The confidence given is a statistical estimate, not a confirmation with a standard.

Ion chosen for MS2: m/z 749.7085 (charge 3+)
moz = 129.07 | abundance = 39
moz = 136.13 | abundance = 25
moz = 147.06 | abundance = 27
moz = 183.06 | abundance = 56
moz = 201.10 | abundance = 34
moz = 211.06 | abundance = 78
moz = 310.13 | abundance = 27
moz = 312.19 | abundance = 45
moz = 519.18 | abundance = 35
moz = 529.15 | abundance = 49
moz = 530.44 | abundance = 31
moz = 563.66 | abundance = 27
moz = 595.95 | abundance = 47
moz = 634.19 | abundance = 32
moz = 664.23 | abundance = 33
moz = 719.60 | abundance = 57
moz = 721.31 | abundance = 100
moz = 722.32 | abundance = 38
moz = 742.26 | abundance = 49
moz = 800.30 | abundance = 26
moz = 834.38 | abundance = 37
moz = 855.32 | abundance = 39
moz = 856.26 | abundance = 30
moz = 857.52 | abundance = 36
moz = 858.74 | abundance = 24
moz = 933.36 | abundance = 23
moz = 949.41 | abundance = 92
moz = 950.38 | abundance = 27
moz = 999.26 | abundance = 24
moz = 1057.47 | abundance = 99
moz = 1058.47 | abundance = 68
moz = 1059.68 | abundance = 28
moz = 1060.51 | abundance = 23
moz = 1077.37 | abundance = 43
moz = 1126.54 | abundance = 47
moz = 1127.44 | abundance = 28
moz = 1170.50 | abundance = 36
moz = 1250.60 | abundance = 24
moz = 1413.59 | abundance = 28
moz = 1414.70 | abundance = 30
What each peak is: y1 at 147.06, y4 at 519.18, y5 at 634.19, y6 at 721.31, y7 at 834.38, y8 at 949.41, y9 at 1077.37, y10^2 at 595.95, b6 at 742.26, b7 at 855.32, b9 at 1057.47, b9^2 at 529.15, b10 at 1170.50, b12 at 1413.59, y1-H2O at 129.07, b2-H2O at 211.06, a2 at 201.10, y6 M+1 at 722.32, y8 M+1 at 950.38, b9 M+1 at 1058.47, b12 M+1 at 1414.70
Leading candidate: VEERDLLSDLQDISDSERK (99%)
Modifications: none
Formula: C92H155N27O38
Calculated mass: 2246.1026 Da
Precursor mass error: +0.5 ppm
Backbone bonds with an ion: 10 of 18
Source protein: Cyclin-dependent kinase 11B (Cdk11b, P24788)
Organism: Mus musculus
Measured neutral mass: 2246.104 Da
Order taken from the database: V1-L6, S8-D9, S16-R18

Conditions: Organism of origin: Mus musculus. Recorded for this sample: strain: Swiss; material: brain synaptic membrane fraction; time: postnatal day 15; extract: co-immunoprecipitation, on-bead tryptic digest. The protein sample was treated with trypsin for digestion. These are HCD spectra acquired on Orbitrap Fusion. MS2 resolution: low (0.5 m/z tolerance).